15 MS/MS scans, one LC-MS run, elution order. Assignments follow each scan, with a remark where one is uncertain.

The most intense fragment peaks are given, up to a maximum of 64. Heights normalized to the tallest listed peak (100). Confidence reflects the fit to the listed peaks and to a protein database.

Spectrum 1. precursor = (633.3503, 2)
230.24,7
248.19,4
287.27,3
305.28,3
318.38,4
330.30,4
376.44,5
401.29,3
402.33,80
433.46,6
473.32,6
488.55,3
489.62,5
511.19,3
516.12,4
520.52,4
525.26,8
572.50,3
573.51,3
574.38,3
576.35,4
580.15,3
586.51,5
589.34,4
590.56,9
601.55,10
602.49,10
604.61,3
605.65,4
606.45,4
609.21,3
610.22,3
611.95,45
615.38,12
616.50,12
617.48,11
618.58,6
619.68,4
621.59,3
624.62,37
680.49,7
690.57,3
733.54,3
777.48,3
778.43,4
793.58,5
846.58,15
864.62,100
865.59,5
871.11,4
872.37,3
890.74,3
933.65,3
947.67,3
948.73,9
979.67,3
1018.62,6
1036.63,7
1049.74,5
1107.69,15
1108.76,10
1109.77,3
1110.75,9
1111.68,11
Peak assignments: 287.27 = b1; 376.44 = y1; 402.33 = b2; 433.46 = y2; 473.32 = b3; 520.52 = y3; 586.51 = b4; 624.62 = p-H2O++; 680.49 = y4; 793.58 = y5; 846.58 = y6-H2O; 864.62 = y6; 865.59 = y6 iso1; 979.67 = y7
Putative IDs:
* (tmt)-GN(deam)AIC(cam)SGK(tmt) (high)

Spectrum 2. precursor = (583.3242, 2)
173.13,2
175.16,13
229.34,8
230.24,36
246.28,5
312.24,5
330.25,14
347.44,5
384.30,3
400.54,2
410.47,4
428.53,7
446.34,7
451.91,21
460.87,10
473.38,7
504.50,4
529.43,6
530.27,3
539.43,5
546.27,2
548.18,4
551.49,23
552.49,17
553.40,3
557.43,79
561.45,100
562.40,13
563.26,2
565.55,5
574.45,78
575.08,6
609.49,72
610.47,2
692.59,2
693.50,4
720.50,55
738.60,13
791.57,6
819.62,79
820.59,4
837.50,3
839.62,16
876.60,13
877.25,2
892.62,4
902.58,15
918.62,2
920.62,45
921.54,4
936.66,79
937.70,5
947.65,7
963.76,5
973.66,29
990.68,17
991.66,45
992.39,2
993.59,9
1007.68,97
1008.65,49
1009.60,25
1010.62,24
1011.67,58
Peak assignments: 175.16 = y1; 229.34 = y2-NH3; 246.28 = y2; 330.25 = y3-NH3; 347.44 = y3; 410.47 = b2-H2O; 446.34 = y4; 529.43 = a3; 539.43 = b3-H2O; 557.43 = b3; 574.45 = p-H2O++; 609.49 = y5; 610.47 = y5 iso1; 720.50 = b4; 738.60 = y6; 791.57 = a5; 819.62 = b5; 820.59 = b5 iso1; 839.62 = y7; 892.62 = a6; 902.58 = b6-H2O; 920.62 = b6; 921.54 = b6 iso1; 973.66 = b7-H2O; 991.66 = b7
Putative IDs:
* (tmt)-PTEYVTAR (high)

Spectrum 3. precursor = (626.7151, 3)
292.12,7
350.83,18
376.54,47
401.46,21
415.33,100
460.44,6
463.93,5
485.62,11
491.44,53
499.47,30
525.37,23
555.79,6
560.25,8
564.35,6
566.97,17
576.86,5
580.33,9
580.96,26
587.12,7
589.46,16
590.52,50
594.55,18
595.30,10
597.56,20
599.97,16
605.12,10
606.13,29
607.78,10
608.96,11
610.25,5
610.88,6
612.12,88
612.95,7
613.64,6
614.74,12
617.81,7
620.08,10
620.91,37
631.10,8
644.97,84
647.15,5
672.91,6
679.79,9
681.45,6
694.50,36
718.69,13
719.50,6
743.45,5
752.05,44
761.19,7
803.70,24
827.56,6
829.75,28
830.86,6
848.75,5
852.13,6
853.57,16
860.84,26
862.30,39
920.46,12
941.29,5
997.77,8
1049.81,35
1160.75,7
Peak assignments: 376.54 = y1; 415.33 = b3++; 463.93 = b4++; 491.44 = y2; 499.47 = b5++; 525.37 = y7++; 580.96 = b6++ or y8-H2O++; 590.52 = y3; 620.91 = p-H2O+++; 644.97 = b7++; 694.50 = b8++; 718.69 = y4; 719.50 = y4 iso1; 752.05 = b9++; 829.75 = b3; 830.86 = b3 iso1; 997.77 = b5; 1049.81 = y7
Putative IDs:
* (tmt)-K(tmt)LEPAYQVN(deam)K(tmt) (high)

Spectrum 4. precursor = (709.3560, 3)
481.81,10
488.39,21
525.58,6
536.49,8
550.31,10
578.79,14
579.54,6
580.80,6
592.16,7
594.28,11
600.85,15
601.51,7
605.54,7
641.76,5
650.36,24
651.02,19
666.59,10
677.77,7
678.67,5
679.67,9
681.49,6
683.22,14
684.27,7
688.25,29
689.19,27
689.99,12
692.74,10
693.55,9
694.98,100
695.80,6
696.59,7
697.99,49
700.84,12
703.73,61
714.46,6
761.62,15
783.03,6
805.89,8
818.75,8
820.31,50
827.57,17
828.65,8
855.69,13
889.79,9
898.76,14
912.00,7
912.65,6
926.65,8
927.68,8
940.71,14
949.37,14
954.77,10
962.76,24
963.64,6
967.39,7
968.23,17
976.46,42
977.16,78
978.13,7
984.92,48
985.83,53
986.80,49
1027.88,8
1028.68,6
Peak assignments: -
Putative IDs: unidentified

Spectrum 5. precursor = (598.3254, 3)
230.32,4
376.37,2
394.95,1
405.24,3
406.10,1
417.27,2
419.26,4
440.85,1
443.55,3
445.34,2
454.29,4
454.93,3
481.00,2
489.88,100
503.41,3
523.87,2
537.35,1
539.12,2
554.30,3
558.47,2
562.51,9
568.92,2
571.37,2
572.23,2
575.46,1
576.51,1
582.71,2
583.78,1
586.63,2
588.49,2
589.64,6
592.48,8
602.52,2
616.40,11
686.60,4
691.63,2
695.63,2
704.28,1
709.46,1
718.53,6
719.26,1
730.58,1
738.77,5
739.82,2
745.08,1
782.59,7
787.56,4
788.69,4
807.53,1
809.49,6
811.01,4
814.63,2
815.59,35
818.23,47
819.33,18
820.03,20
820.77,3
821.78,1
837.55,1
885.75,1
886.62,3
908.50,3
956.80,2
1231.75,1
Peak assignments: 376.37 = y1; 443.55 = y5++; 454.93 = b6++; 503.41 = b7++; 554.30 = y7++; 558.47 = b3; 562.51 = y2; 592.48 = p-H2O+++; 616.40 = b9++; 686.60 = b4; 908.50 = b6
Putative IDs:
* (tmt)-SQLQEAPPEWK(tmt), carrying a sodium ion in place of a proton (+21.982 Da) at an undetermined site (fairly high)

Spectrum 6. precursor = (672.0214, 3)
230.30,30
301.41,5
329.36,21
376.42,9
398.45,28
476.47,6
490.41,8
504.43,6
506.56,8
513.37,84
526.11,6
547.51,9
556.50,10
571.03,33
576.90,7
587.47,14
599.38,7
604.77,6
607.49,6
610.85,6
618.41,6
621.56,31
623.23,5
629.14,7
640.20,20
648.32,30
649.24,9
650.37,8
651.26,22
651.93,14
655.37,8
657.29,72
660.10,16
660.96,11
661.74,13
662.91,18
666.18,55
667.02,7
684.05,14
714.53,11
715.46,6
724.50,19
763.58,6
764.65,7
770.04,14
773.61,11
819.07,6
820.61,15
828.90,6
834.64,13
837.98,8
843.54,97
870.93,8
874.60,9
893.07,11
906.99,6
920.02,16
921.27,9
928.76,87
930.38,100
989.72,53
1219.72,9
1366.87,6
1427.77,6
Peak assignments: 301.41 = a1; 329.36 = b1; 376.42 = y1; 476.47 = b2; 490.41 = y2; 504.43 = y7-H2O++; 513.37 = y7++; 547.51 = b3; 571.03 = y8++; 587.47 = y3; 621.56 = b9++; 648.32 = b4; 649.24 = b4 iso1; 666.18 = p-H2O+++; 684.05 = y10++; 714.53 = b11++; 770.04 = y12++; 773.61 = y5; 834.64 = y13-H2O++; 843.54 = y13++; 874.60 = b6; 989.72 = b7; 1366.87 = y10; 1427.77 = b11
Putative IDs:
* (tmt)-VFATPEDTEVSPNK(tmt) with a sodium ion in place of a proton (+21.982 Da); the site is not settled (fairly high)

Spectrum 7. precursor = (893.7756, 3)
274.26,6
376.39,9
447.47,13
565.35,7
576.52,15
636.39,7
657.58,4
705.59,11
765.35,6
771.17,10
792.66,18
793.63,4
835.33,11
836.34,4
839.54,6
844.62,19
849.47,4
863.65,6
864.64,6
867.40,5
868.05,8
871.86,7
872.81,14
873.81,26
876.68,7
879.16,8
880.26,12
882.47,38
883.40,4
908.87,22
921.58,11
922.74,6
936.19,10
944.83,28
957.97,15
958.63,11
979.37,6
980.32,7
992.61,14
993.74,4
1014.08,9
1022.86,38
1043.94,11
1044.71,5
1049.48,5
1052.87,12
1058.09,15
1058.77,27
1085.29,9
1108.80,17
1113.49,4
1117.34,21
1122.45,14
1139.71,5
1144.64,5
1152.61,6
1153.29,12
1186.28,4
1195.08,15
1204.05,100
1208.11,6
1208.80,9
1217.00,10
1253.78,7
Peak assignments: 376.39 = y1; 447.47 = y2; 576.52 = y3; 705.59 = y4; 771.17 = b11++; 792.66 = y5; 793.63 = y5 iso1; 844.62 = b12++; 880.26 = b13++; 921.58 = y6; 922.74 = y6 iso1; 944.83 = b14++; 992.61 = y7; 993.74 = y7 iso1; 1052.87 = b16++; 1117.34 = b17++; 1139.71 = y8; 1152.61 = b18++; 1253.78 = y9
Putative IDs:
* (tmt)-NHYQAEVFSVNFAESEEAK(tmt) and a sodium ion in place of a proton (+21.982 Da), position not fixed by the fragments (fairly high)

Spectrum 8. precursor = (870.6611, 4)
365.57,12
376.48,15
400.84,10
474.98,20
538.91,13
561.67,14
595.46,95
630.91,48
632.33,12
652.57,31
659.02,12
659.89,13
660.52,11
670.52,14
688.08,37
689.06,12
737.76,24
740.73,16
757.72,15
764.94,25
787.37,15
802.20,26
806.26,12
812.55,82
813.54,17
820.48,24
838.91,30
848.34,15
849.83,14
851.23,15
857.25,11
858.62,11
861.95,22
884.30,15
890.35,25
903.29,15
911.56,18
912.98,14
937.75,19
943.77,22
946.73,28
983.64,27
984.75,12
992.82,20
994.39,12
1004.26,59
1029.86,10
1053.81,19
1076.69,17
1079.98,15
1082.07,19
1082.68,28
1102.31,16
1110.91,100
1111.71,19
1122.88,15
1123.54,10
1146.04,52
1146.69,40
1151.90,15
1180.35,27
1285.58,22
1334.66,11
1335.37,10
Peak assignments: 376.48 = y1; 595.46 = b9++; 630.91 = b10++; 652.57 = y3; 660.52 = b4; 688.08 = b12++; 812.55 = y4; 813.54 = y4 iso1; 820.48 = b5; 838.91 = b15++; 903.29 = y14++; 911.56 = y5; 946.73 = y15++; 1004.26 = y16++; 1053.81 = y17++; 1076.69 = b8; 1082.07 = y18++; 1110.91 = y19++; 1146.04 = y20++; 1151.90 = b21++; 1180.35 = b22++; 1334.66 = b25++
Putative IDs:
* (tmt)-STELC(cam)AGQLAGGVDSC(cam)QGDSGGPLVC(cam)FEK(tmt) plus a sodium ion in place of a proton (+21.982 Da), site not determined (fairly high)

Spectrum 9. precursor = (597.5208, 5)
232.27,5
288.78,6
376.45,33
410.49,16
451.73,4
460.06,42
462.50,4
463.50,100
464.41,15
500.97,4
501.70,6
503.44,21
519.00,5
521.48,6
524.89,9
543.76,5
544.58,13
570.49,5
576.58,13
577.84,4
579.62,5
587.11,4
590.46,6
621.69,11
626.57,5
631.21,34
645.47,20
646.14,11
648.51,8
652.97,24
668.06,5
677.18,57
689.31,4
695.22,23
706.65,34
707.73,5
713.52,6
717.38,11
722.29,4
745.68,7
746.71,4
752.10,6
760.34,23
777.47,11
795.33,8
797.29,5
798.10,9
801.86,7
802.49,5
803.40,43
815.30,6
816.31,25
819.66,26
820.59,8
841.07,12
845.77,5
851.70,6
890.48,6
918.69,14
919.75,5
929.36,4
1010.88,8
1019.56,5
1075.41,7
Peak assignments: 232.27 = y2++; 376.45 = y1; 410.49 = b5++; 460.06 = b6++; 463.50 = y2; 503.44 = b7++; 576.58 = y3; 677.18 = y9++; 695.22 = b11++; 706.65 = b4; 707.73 = b4 iso1; 752.10 = b12++; 798.10 = y11++; 816.31 = b13++; 819.66 = b5; 820.59 = b5 iso1; 918.69 = b6; 919.75 = b6 iso1; 1010.88 = b16++; 1075.41 = b17++
Putative IDs:
* (tmt)-YAELLVSQGVVNQPEYEEEISK(tmt) selected as M+1 (fairly high)

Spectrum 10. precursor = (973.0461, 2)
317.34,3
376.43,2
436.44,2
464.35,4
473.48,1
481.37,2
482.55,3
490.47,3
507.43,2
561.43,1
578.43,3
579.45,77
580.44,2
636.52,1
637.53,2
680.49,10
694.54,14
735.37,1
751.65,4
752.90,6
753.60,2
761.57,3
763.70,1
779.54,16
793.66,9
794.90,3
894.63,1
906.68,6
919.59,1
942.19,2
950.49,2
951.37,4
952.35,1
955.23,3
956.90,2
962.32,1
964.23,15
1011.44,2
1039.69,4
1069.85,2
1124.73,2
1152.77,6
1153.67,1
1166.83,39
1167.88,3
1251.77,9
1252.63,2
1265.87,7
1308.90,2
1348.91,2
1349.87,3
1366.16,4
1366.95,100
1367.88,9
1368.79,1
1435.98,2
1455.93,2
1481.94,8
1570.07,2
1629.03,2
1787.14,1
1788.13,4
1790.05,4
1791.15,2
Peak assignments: 317.34 = b1; 376.43 = y1; 436.44 = a2; 464.35 = b2; 490.47 = y2; 561.43 = b3-H2O; 579.45 = b3; 580.44 = b3 iso1; 637.53 = y3; 680.49 = b4; 694.54 = y4; 751.65 = a5; 761.57 = b5-H2O; 779.54 = b5; 793.66 = y5; 906.68 = y6; 964.23 = p-H2O++; 1039.69 = b7; 1152.77 = b8; 1153.67 = b8 iso1; 1166.83 = y8; 1167.88 = y8 iso1; 1251.77 = b9; 1252.63 = b9 iso1; 1265.87 = y9; 1308.90 = b10; 1348.91 = y10-H2O; 1349.87 = y10-NH3; 1366.95 = y10; 1367.88 = y10 iso1; 1455.93 = b11; 1481.94 = y11; 1629.03 = y12
Putative IDs:
* (tmt)-SFN(deam)TVPYIVGFNK(tmt) (fairly high)

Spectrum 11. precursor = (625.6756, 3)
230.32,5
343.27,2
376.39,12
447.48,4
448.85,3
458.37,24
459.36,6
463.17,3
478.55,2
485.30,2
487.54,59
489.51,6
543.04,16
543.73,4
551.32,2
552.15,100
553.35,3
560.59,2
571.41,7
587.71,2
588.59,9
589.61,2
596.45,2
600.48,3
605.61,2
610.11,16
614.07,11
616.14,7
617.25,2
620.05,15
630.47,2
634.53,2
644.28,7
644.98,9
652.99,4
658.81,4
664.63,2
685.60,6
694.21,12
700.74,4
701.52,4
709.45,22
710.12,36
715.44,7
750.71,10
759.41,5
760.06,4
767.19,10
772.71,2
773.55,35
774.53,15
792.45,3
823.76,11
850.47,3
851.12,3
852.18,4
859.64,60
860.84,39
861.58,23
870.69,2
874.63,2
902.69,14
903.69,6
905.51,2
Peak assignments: -
Putative IDs: no reliable match

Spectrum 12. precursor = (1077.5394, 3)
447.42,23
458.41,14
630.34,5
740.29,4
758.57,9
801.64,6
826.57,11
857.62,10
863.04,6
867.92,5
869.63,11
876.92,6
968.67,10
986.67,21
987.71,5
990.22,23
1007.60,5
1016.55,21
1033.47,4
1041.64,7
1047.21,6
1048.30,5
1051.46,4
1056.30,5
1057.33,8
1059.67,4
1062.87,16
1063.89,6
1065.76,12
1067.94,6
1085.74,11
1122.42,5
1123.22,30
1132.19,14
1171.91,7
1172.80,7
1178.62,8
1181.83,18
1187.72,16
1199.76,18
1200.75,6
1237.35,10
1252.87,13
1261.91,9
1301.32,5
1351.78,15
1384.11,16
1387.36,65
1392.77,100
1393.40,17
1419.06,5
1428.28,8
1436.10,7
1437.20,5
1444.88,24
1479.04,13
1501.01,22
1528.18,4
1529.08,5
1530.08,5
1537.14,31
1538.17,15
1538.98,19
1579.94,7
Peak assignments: 447.42 = y2; 458.41 = b2; 758.57 = b5; 826.57 = b13++; 857.62 = b6; 869.63 = y5; 968.67 = y6; 986.67 = b7; 987.71 = b7 iso1; 990.22 = b16++; 1007.60 = y16-H2O++; 1016.55 = y16++; 1085.74 = b8; 1123.22 = y18++ or b19-H2O++; 1132.19 = b19++; 1172.80 = b20-H2O++; 1181.83 = b9-H2O or b20++; 1187.72 = y19++; 1199.76 = b9; 1200.75 = b9 iso1; 1237.35 = y20++; 1252.87 = y9; 1261.91 = b21++; 1301.32 = y21++; 1351.78 = y22++; 1387.36 = y23++; 1392.77 = b23++; 1428.28 = b24++; 1444.88 = y24++; 1479.04 = y11; 1501.01 = b12; 1579.94 = y12
Putative IDs:
* (tmt)-IDATQVEVNPFGETPEGQVVC(cam)FDAK(tmt) and a sodium ion in place of a proton (+21.982 Da), position not fixed by the fragments (fairly high)

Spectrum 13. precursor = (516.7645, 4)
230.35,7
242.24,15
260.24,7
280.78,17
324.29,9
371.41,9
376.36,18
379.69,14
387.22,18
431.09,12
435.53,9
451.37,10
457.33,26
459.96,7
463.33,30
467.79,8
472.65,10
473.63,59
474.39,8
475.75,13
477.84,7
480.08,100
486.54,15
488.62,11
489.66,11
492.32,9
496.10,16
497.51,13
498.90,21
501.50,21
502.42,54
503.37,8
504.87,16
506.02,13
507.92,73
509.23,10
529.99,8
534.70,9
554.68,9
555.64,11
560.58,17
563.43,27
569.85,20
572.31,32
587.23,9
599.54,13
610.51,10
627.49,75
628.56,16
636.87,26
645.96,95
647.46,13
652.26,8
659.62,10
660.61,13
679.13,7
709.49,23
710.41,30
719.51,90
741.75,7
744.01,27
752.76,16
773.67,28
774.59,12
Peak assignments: 376.36 = y1; 457.33 = b3; 463.33 = y2; 496.10 = y7++; 560.58 = y3; 572.31 = y8++; 627.49 = b5; 628.56 = b5 iso1; 645.96 = y9++; 647.46 = y4; 709.49 = b11++; 719.51 = y10++
Putative IDs:
* (tmt)-GIGGIFFDDLDSPSK(tmt), carrying a calcium ion in place of two protons (+37.947 Da) at an undetermined site (fairly high)

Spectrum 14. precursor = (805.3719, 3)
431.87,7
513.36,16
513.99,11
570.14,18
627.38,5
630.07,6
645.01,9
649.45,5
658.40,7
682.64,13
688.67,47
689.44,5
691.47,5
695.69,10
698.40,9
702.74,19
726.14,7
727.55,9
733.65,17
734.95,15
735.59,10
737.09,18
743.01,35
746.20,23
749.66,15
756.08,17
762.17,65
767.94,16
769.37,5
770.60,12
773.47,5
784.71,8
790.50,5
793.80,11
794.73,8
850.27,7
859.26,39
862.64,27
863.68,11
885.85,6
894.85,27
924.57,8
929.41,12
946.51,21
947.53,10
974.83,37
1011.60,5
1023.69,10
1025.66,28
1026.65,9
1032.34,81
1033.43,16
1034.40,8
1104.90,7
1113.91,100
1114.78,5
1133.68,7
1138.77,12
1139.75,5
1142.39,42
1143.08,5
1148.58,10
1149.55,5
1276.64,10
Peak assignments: 570.14 = b7++; 627.38 = y5; 682.64 = b9-H2O++; 691.47 = b9++; 698.40 = y6; 726.14 = b10-H2O++; 734.95 = b10++; 749.66 = b4; 850.27 = b12-H2O++; 859.26 = b12++; 862.64 = b5; 863.68 = b5 iso1; 894.85 = b13++; 946.51 = y8; 947.53 = y8 iso1; 974.83 = b14++; 1025.66 = b6; 1026.65 = b6 iso1; 1032.34 = b15++; 1113.91 = b16++; 1138.77 = b7; 1139.75 = b7 iso1; 1142.39 = b17++; 1148.58 = y10; 1149.55 = y10 iso1; 1276.64 = y11
Putative IDs:
* (tmt)-EYLNLYLQDSPEAC(cam)DYGL and a sodium ion in place of a proton (+21.982 Da), position not fixed by the fragments (low)

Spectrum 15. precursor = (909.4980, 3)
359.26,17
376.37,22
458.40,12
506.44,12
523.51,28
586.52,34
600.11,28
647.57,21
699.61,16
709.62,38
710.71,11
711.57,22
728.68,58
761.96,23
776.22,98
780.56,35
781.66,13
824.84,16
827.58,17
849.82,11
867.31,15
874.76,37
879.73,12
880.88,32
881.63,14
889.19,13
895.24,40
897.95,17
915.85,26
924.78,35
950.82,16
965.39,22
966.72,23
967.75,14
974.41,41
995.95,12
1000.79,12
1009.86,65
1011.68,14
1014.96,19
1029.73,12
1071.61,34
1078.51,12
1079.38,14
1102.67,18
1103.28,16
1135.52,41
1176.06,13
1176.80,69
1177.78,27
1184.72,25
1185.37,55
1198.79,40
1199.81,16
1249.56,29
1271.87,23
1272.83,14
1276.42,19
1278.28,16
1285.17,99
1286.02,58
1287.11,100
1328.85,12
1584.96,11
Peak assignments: 359.26 = b1; 376.37 = y1; 458.40 = b2; 506.44 = y2-NH3; 523.51 = y2; 586.52 = b3; 699.61 = b4; 709.62 = y3; 710.71 = y3 iso1; 728.68 = y11++; 776.22 = b12++; 780.56 = y4; 781.66 = y4 iso1; 824.84 = b13++; 827.58 = b5; 849.82 = y13++; 879.73 = y5; 880.88 = b14++; 915.85 = b15-H2O++; 924.78 = b15++; 950.82 = y15++; 965.39 = b16-H2O++; 966.72 = y6; 967.75 = y6 iso1; 974.41 = b16++; 1000.79 = b17-H2O++; 1009.86 = b17++; 1011.68 = b7-H2O; 1014.96 = y16++; 1029.73 = b7; 1102.67 = b18++; 1135.52 = y18++; 1176.80 = y8; 1177.78 = y8 iso1; 1184.72 = y19++; 1271.87 = b9; 1272.83 = b9 iso1; 1328.85 = b10; 1584.96 = y12
Putative IDs:
* (tmt)-EVQLQTTIEGAEPISVAWFK(tmt) + a sodium ion in place of a proton (+21.982 Da) (site open) (fairly high)

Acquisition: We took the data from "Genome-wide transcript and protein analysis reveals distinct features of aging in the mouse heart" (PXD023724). The sample is from Mus musculus. Whole hearts lysed in SDS buffer, reduced/alkylated, methanol/chloroform precipitated, Lys-C/trypsin digested, TMT 10-plex labelled, basic reversed-phase fractionated into 24 fractions, LC-MS/MS on Orbitrap Fusion. Conditions of this sample: strain: Diversity Outbred; material: heart; mixed in run: 10 mice of ages 6, 12 and 18 months, both sexes. Cleavage enzyme: trypsin. How were the spectra acquired? On Orbitrap Fusion, using CID. MS2 resolution: low (0.5 m/z tolerance).